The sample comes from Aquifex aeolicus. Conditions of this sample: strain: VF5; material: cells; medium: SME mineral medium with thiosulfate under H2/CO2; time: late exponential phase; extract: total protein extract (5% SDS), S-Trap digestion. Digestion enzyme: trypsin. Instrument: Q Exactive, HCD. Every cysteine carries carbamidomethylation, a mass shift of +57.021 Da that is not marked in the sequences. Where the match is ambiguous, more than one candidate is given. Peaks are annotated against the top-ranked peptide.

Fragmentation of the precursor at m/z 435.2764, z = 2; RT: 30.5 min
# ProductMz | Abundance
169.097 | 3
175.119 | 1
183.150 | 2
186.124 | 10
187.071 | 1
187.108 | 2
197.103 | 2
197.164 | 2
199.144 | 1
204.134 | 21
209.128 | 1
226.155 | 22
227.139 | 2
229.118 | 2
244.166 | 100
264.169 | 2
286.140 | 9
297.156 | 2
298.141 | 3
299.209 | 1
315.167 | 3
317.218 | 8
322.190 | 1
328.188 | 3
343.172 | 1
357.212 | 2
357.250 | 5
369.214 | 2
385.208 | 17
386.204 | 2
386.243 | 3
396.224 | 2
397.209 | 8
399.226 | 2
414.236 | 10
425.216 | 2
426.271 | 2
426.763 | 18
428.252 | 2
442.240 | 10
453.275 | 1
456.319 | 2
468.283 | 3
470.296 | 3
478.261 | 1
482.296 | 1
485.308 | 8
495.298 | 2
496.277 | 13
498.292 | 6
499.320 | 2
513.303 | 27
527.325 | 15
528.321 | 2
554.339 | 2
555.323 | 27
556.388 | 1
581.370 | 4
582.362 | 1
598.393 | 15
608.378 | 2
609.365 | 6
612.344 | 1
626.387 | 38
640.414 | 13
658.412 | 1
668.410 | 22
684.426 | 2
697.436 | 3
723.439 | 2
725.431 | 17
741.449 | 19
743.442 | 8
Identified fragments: y2 +PK = 244.166 | y3 +I = 357.250 | y4 +V = 456.319 | y6 +EV = 684.426 | y7 +G = 741.449 | b2 +KG = 186.124 | b3 +E = 315.167 | b4 +V = 414.236 | b5 +V = 513.303 | b6 +I = 626.387 | b7 +P = 723.439 | y2-H2O = 226.155 | y2-NH3 = 227.139 | b2-NH3 = 169.097 | b3-H2O = 297.156 | b3-NH3 = 298.141 | b4-H2O = 396.224 | b4-NH3 = 397.209 | b5-H2O = 495.298 | b5-NH3 = 496.277 | b6-H2O = 608.378 | b6-NH3 = 609.365 | a4 = 386.243 | a5 = 485.308 | a6 = 598.393 | precursor-H2O 2+ = 426.271 | precursor-NH3 2+ = 426.763 | internal GE = 187.071 | internal VV = 199.144 | internal EV = 229.118 | internal GEV = 286.140 | internal EVV = 328.188 | internal GEVV = 385.208
Likeliest peptide: KGEVVIPK
Reliability: confident
PTMs: none | Error: +0.1 ppm | Share of listed intensity explained: 64% | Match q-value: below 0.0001 | From protein: Molybdopterin molybdenumtransferase (moeA1, O66448) | Protein positions: 142-149
Apparently also in the isolation window: GREVILGK (2+), giving y2 = 204.134 | y3 = 317.218 | b3 = 343.172 | b4 = 442.240 | b5 = 555.323 | y6 = 658.412 | b6 = 668.410 | b7 = 725.431